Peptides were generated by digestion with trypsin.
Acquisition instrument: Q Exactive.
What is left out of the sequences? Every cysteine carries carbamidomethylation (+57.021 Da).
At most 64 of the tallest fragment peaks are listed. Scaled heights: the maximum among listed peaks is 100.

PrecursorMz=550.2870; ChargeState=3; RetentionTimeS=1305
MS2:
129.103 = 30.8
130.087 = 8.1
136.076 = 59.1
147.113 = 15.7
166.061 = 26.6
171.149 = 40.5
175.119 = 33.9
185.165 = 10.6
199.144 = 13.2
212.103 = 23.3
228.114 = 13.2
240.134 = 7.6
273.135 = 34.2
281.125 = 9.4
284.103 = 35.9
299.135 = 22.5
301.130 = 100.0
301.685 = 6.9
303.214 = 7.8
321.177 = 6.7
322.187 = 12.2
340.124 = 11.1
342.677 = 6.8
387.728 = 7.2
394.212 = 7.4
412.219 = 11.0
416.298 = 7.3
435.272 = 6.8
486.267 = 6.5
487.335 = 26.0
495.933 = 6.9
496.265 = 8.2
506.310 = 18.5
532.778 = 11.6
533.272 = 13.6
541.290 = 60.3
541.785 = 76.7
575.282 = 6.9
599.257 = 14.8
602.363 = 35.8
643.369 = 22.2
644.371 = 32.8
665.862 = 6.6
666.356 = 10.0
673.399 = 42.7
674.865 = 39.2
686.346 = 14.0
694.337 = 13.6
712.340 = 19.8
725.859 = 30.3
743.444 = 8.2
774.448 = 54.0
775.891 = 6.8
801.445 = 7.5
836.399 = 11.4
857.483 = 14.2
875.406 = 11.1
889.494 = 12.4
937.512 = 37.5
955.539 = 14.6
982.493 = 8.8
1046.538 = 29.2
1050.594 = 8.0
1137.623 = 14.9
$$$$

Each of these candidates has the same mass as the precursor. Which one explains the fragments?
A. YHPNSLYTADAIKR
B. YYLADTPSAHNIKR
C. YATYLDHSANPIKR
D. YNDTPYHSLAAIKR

Final answer: A, YHPNSLYTADAIKR.

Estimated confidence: 99%
Fragment matches:
136.076,imm. Y
175.119,y1
212.103,internal-PN
273.135,a2
281.125,internal-PNS-H2O
299.135,internal-PNS
301.130,b2
301.685,y5²⁺
303.214,y2
387.728,y7²⁺
412.219,internal-PNSL
416.298,y3
487.335,y4
495.933,y13³⁺
496.265,y13³⁺ iso1
575.282,internal-PNSLY
599.257,b5
602.363,y5
665.862,y12-H2O²⁺
666.356,y12-NH3²⁺
673.399,y6
674.865,y12²⁺
694.337,b6-H2O
712.340,b6
774.448,y7
875.406,b7
937.512,y8
1050.594,y9
1137.623,y10